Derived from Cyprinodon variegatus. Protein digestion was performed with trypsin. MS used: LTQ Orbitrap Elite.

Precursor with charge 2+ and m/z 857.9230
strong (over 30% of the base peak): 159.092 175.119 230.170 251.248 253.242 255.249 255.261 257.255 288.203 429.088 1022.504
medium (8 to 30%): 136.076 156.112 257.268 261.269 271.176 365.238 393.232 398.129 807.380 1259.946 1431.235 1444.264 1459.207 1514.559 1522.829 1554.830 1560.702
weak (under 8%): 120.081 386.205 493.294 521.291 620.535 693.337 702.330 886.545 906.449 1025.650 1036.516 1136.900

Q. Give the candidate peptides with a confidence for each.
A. [TMT6plex]-YQGDGGVYGWDLR (almost certain, 99%)

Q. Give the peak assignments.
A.
imm Y: 136.076
imm W: 159.092
y1: 175.119
intact tag: 230.170
y2-NH3: 271.176
y2: 288.203
a1: 365.238
y3-NH3: 386.205
b1: 393.232
a2: 493.294
b2: 521.291
b4: 693.337
b6: 807.380
b7: 906.449
y9: 1022.504

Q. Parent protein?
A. Dolichol-phosphate mannosyltransferase subunit 1 (A0A3Q2E0M9), residues 138 to 150.